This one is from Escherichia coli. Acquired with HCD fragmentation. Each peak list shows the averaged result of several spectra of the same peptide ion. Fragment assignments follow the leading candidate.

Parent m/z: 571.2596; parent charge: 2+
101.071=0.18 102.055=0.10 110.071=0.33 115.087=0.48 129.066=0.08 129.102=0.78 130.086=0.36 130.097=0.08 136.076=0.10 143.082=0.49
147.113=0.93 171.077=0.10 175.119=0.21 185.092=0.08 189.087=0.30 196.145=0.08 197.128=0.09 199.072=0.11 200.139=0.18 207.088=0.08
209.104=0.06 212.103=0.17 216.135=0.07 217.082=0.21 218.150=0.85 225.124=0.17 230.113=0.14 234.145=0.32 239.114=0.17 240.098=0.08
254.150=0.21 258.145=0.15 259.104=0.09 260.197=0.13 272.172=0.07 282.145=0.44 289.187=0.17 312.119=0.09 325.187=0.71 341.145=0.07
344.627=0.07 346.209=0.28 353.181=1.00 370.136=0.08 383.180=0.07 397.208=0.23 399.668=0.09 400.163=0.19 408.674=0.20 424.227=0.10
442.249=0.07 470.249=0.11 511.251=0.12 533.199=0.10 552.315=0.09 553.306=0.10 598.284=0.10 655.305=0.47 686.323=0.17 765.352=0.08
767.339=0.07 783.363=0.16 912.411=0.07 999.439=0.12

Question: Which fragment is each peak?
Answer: 101.071 imm Q, 102.055 imm E, 115.087 a2, 129.102 y1-H2O, 130.086 y1-NH3, 136.076 imm Y, 143.082 b2, 147.113 y1, 212.103 b3-H2O, 216.135 y2-H2O, 230.113 b3, 234.145 y2, 259.104 internal GSN, 341.145 b4-H2O, 383.180 y7-H2O 2+, 397.208 y3, 511.251 y4, 598.284 y5, 655.305 y6, 765.352 y7-H2O, 783.363 y7, 912.411 y8, 999.439 y9

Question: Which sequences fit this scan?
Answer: AASEQGSNYSK
Estimated probability: 99%

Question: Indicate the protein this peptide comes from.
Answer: Dipeptide-binding protein (dppA, P23847), residues 451 to 461.